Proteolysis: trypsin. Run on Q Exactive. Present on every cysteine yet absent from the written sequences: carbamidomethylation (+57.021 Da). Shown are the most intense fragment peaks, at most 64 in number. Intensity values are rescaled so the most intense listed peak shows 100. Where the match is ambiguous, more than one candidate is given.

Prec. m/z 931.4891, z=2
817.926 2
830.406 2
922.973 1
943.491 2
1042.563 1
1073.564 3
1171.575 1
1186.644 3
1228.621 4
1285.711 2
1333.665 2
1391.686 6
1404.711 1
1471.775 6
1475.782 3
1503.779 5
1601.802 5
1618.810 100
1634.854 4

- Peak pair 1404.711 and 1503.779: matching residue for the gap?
  With a residue mass of 99.068, valine (V) matches the gap of 99.068.

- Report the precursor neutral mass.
  The value is 1860.964 Da, the product of (m/z − 1.00728) and 2.

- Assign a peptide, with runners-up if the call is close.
  NLYGEVIGTRTEAVDPK [99%]

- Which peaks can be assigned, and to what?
  y(10): 1073.564
y(11) +I: 1186.644
y(12) +V: 1285.711
y(14) +GE: 1471.775
y(15) +Y: 1634.854
y(15) 2+: 817.926
b(12): 1333.665
b(13) +A: 1404.711
b(14) +V: 1503.779
b(15) +D: 1618.810
a(14): 1475.782
precursor-NH3 2+: 922.973

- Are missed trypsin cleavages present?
  1; cleavage was missed after R10.

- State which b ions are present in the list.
  b12, b13, b14 and b15.